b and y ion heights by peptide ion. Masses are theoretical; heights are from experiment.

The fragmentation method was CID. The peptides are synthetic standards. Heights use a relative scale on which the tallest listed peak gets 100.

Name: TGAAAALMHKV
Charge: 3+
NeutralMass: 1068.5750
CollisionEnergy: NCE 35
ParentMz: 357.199
m_z: [159.076, 230.114, 246.181, 257.644, 301.151, 314.186, 349.705, 383.240, 385.223, 420.742, 443.225, 456.260, 476.755, 484.771, 514.281, 556.309, 627.365, 698.402]
i: [15, 5, 3, 3, 2, 4, 2, 6, 12, 29, 3, 70, 4, 100, 8, 2, 2, 2]
annotation: ["b2", "b3", "y2", "y4(2+)", "b4", "y5(2+)", "y6(2+)", "y3", "y7(2+)", "y8(2+)", "b6", "y9(2+)", "b10(2+)", "y10(2+)", "y4", "b7", "y5", "y6"]

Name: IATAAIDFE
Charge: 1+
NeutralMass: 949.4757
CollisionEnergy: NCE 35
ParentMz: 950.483
m_z: [295.129, 357.213, 410.156, 428.250, 523.240, 541.334, 594.277, 656.361, 665.314, 766.362, 803.430]
i: [3, 5, 24, 35, 54, 47, 12, 65, 13, 24, 100]
annotation: ["y2", "b4", "y3", "b5", "y4", "b6", "y5", "b7", "y6", "y7", "b8"]

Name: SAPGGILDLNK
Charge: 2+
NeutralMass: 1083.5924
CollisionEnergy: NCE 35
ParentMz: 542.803
m_z: [463.769, 489.267, 602.351, 926.531]
i: [100, 1, 2, 4]
annotation: ["y9(2+)", "y4", "y5", "y9"]

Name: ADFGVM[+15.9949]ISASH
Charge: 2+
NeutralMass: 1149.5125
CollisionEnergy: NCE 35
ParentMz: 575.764
m_z: [243.109, 314.146, 334.140, 380.687, 391.161, 401.178, 409.197, 482.731, 490.230, 514.262, 540.245, 637.265, 661.297, 750.349, 760.366, 817.387, 837.381, 908.418, 964.456, 995.450]
i: [3, 17, 4, 2, 6, 27, 1, 100, 26, 19, 7, 12, 57, 18, 10, 25, 19, 3, 5, 1]
annotation: ["y2", "y3", "b3", "y7(2+)", "b4", "y4", "y8(2+)", "y9(2+)", "b5", "y5", "y10(2+)", "b6", "y6", "b7", "y7", "y8", "b8", "b9", "y9", "b10"]

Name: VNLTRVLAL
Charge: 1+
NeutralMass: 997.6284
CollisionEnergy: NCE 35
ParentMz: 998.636
m_z: [327.203, 428.250, 571.393, 584.352, 672.440, 683.420, 785.524, 796.504, 867.541, 899.567]
i: [6, 5, 8, 74, 8, 24, 20, 29, 100, 4]
annotation: ["b3", "b4", "y5", "b5", "y6", "b6", "y7", "b7", "b8", "y8"]

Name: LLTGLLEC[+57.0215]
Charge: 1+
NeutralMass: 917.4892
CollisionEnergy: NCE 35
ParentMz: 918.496
m_z: [385.245, 421.175, 498.329, 534.259, 591.281, 611.413, 692.328, 740.455, 805.412]
i: [13, 7, 26, 5, 17, 61, 52, 100, 5]
annotation: ["b4", "y3", "b5", "y4", "y5", "b6", "y6", "b7", "y7"]

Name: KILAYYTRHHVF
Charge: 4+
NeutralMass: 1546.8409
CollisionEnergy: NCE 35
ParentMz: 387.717
m_z: [166.086, 213.657, 242.186, 265.155, 295.189, 320.500, 337.199, 348.190, 355.270, 374.854, 376.721, 398.714, 426.307, 427.245, 428.572, 436.228, 461.595, 473.923, 480.246, 561.778, 573.825, 589.371, 597.296, 642.354]
i: [9, 2, 2, 2, 1, 13, 5, 3, 18, 44, 21, 23, 50, 15, 5, 3, 10, 2, 100, 40, 2, 7, 15, 2]
annotation: ["y1", "b4(2+)", "b2", "y2", "b5(2+)", "y7(3+)", "b8(3+)", "y5(2+)", "b3", "y8(3+)", "b6(2+)", "y6(2+)", "b4", "b7(2+)", "b10(3+)", "y10(3+)", "b11(3+)", "y11(3+)", "y7(2+)", "y8(2+)", "b9(2+)", "b5", "y9(2+)", "b10(2+)"]

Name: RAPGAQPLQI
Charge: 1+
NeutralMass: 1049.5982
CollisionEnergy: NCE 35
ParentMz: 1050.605
m_z: [382.220, 453.257, 470.297, 581.315, 598.356, 678.368, 791.452, 823.467, 894.504, 919.511]
i: [4, 11, 32, 29, 3, 2, 17, 100, 23, 49]
annotation: ["b4", "b5", "y4", "b6", "y5", "b7", "b8", "y8", "y9", "b9"]

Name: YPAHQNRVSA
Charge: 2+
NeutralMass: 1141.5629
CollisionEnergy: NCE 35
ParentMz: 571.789
m_z: [177.087, 261.123, 332.160, 406.212, 432.257, 434.215, 441.731, 469.219, 483.749, 490.257, 527.265, 546.299, 597.278, 674.358, 811.417, 867.422, 882.454, 966.490, 979.507]
i: [2, 11, 7, 61, 5, 18, 38, 19, 46, 100, 51, 18, 6, 40, 34, 1, 29, 2, 3]
annotation: ["y2", "b2", "b3", "y7(2+)", "y4", "b7(2+)", "y8(2+)", "b4", "b8(2+)", "y9(2+)", "b9(2+)", "y5", "b5", "y6", "y7", "b7", "y8", "b8", "y9"]